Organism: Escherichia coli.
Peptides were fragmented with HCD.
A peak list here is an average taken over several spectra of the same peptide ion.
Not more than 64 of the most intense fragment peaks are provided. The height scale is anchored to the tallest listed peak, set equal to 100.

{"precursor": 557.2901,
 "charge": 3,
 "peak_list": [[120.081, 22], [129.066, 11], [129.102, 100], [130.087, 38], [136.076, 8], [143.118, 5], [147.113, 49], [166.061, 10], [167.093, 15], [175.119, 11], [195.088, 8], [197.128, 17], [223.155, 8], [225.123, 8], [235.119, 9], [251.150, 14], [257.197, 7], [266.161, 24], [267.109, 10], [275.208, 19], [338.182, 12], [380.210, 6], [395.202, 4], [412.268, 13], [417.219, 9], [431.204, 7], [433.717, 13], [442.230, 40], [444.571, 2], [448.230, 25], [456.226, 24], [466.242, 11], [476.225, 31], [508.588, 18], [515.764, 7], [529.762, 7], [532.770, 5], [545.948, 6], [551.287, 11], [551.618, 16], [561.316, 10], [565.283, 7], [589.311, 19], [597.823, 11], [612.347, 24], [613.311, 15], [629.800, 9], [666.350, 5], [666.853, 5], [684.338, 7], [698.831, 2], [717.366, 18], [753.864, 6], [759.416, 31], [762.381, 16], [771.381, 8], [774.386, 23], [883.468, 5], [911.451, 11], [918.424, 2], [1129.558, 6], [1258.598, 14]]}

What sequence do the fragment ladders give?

Precursor neutral mass is 1668.848 Da (m/z 557.2901, charge state 3+).

y series, read from the C-terminus, beginning at water plus a proton (19.018):
y1 147.113: +128.095 = K
y2 275.208: +128.095 = K
y3 412.268: +137.060 = H
y5 612.347: +200.079 = a gap consistent with A + E, or C + P
y6 759.416: +147.069 = F
The whole peptide (MH+) lies 910.44 above the last y ion, matching a gap, left open

In the b series, reading runs from the N-terminus and begins at a proton (1.007):
b 225.123: +224.116 = a gap, left open
b 476.225: +251.102 = a gap consistent with H + N
b 589.311: +113.086 = L/I
b 717.366: +128.055 = Q
b 774.386: +57.020 = G
b 911.451: +137.065 = H
b 1129.558: +218.107 = a gap consistent with A + F
b 1258.598: +129.040 = E
The gap from the last b ion to the whole peptide (MH+, less water) is 393.25, which corresponds to a gap, left open

b 1129.558 plus y 612.347 differs from the neutral mass plus two protons by 71.04 = A

What the steps support is [224.116 Da][251.102 Da]LQGHFAEHKK; they leave the rest open. I and L are not distinguished.

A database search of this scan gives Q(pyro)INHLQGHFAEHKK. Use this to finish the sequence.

224.116 = Q(pyro)I (calculated 224.116)
251.102 = NH (calculated 251.102)
Calculated mass 1668.848 Da; observed 1668.848 Da.

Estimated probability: 99%
Ions assigned: 147.11 -> y1; 275.21 -> y2; 412.27 -> y3; 612.35 -> y5; 759.42 -> y6; 380.21 -> y6²⁺; 597.82 -> y10²⁺; 666.35 -> y11²⁺; 444.57 -> y11³⁺; 225.12 -> b2; 476.23 -> b4; 589.31 -> b5; 717.37 -> b6; 774.39 -> b7; 911.45 -> b8; 456.23 -> b8²⁺; 529.76 -> b9²⁺; 1129.56 -> b10; 565.28 -> b10²⁺; 1258.60 -> b11; 629.80 -> b11²⁺; 762.38 -> b13²⁺; 129.10 -> y1-H2O; 130.09 -> y1-NH3; 257.20 -> y2-H2O; 532.77 -> y9-NH3²⁺; 753.86 -> b13-NH3²⁺; 197.13 -> a2; 448.23 -> a4; 561.32 -> a5; 551.29 -> parent-H2O³⁺; 551.62 -> parent-NH3³⁺; 167.09 -> internal-GH-CO; 195.09 -> internal-GH; 223.16 -> internal-HL-CO; 251.15 -> internal-HL; 266.16 -> internal-HK; 267.11 -> internal-EH; 395.20 -> internal-EHK; 466.24 -> internal-AEHK; 120.08 -> imm(F); 666.85 -> y11²⁺+i